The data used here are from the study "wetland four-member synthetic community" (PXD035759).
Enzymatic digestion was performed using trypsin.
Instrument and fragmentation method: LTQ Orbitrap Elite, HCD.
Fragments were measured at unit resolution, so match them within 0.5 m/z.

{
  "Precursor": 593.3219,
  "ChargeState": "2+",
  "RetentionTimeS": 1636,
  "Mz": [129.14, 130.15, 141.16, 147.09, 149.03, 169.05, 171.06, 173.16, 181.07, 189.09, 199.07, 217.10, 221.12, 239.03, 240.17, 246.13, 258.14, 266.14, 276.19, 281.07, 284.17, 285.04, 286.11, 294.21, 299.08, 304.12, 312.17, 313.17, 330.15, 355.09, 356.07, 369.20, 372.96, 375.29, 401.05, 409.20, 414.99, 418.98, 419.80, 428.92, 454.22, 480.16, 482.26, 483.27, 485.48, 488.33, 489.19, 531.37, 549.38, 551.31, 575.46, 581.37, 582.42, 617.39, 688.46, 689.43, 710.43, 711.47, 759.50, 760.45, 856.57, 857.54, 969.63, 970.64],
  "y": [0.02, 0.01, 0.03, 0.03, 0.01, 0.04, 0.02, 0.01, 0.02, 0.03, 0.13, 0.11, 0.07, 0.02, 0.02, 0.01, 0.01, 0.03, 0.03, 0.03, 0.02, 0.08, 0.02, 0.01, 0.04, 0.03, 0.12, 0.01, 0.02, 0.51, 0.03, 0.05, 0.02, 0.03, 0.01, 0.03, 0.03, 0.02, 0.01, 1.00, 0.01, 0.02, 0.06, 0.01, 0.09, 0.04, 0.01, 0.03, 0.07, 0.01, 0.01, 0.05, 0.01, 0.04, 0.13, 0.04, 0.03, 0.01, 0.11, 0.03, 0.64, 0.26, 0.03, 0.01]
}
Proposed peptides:
1. ESLPAAEIVEK, confident, 99%
Precursor error: +0.3 ppm; Bond coverage: 9 of 10; Neutral mass: 1184.629 Da; Order taken from the database: E1-S2
Labelled peaks: 129.14: y1-H2O, 147.09: y1, 189.09: a2, 199.07: b2-H2O, 217.10: b2, 276.19: y2, 312.17: b3-H2O, 375.29: y3, 409.20: b4-H2O, 428.92: y8(2+), 485.48: y9(2+), 488.33: y4, 489.19: y4 13C, 617.39: y5, 688.46: y6, 689.43: y6 13C, 759.50: y7, 760.45: y7 13C, 856.57: y8, 857.54: y8 13C, 969.63: y9, 970.64: y9 13C